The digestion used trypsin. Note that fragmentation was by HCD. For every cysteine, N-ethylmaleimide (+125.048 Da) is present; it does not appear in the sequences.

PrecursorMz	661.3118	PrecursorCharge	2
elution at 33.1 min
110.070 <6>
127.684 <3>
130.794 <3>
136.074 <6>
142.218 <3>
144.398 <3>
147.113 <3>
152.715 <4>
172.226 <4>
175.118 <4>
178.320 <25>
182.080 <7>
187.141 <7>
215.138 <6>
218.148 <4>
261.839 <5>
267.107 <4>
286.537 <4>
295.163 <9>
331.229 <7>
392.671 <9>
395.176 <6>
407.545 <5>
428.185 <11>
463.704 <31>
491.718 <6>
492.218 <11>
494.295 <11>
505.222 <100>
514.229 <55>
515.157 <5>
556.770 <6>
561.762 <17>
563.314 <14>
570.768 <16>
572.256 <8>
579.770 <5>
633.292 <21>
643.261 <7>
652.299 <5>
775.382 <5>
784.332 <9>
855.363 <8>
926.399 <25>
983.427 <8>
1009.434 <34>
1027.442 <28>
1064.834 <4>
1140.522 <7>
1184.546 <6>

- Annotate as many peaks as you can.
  {"H immonium": 110.07, "Y immonium": 136.07, "y1": 182.08, "int TI-CO": 187.14, "int TI": 215.14, "y2": 295.16, "b6²⁺": 392.67, "b7²⁺": 428.19, "b8²⁺": 463.70, "b9-H2O²⁺": 505.22, "b9²⁺": 514.23, "b10-H2O²⁺": 561.76, "b10²⁺": 570.77, "b4": 572.26, "precursor-H2O²⁺": 652.30, "b6": 784.33, "b7": 855.36, "b8": 926.40, "b9-H2O": 1009.43, "b9": 1027.44, "b10": 1140.52, "y10": 1184.55}

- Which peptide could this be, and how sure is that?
  HYRDPDAATIY
Certainty: 99%

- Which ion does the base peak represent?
  m/z 505.222 = b9-H2O²⁺; the first 9 residues (HYRDPDAAT), charge 2+ after loss of water.

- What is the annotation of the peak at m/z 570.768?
  m/z 570.768 is b10²⁺: the first 10 residues (HYRDPDAATI), charge 2+.

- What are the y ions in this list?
  y1, y2 and y10.

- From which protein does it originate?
  RHTO0S04e03268g1_1 (RHTO0S_04e03268g, A0A061AX12, Rhodotorula toruloides), residues 641 to 651; the same sequence is also encoded elsewhere (other genes: 2).